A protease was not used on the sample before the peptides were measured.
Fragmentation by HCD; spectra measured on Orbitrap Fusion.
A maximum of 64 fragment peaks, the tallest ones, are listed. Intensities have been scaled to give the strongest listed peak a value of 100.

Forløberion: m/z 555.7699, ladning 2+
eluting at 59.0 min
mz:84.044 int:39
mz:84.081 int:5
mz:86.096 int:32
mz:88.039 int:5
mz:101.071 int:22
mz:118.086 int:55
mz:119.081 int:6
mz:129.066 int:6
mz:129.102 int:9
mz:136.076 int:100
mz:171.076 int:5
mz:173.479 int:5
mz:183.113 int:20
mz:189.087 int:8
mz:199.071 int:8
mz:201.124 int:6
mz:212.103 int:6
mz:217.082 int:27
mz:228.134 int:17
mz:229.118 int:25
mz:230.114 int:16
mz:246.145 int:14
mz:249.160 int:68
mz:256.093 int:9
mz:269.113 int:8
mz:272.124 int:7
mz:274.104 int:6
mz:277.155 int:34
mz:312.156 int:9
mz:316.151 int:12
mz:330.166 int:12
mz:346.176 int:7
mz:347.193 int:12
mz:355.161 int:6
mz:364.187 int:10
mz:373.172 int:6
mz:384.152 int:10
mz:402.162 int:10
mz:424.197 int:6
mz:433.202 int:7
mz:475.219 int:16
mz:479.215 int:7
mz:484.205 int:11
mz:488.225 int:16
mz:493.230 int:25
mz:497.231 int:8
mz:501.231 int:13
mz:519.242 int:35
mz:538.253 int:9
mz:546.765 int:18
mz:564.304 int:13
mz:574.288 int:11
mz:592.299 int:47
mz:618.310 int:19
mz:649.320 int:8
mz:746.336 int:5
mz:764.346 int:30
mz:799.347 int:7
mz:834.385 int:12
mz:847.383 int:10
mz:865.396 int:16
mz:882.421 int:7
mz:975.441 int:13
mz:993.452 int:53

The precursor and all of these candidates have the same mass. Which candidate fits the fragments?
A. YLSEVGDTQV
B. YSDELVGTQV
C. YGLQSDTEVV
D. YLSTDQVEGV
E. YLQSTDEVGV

The answer is A. Match counts for b and y ions: 14 for A, 6 for B, 2 for C, 5 for D and 4 for E.

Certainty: 99%
Peak annotations: 84.04 (imm E-H2O), 86.10 (imm L/I), 88.04 (imm D), 101.07 (imm Q), 118.09 (y1+), 136.08 (imm Y), 183.11 (int LS-H2O), 189.09 (int SE-CO), 199.07 (int SE-H2O), 201.12 (int LS), 212.10 (int TQ-H2O), 217.08 (int SE), 228.13 (y2-H2O+), 229.12 (y2-NH3+), 230.11 (int TQ), 246.15 (y2+), 249.16 (a2+), 256.09 (int GDT-H2O), 272.12 (int VGD), 274.10 (int GDT), 277.16 (b2+), 316.15 (int SEV), 330.17 (y3-NH3+), 346.18 (b3-H2O+), 347.19 (y3+), 364.19 (b3+), 373.17 (int SEVG), 402.16 (int GDTQ), 475.22 (b4-H2O+), 493.23 (b4+), 501.23 (y5-H2O+), 519.24 (y5+), 546.77 (prec-H2O++), 564.30 (a5+), 574.29 (b5-H2O+), 592.30 (b5+), 618.31 (y6+), 649.32 (b6+), 746.34 (b7-H2O+), 764.35 (b7+), 834.39 (y8+), 847.38 (b8-H2O+), 865.40 (b8+), 975.44 (b9-H2O+), 993.45 (b9+)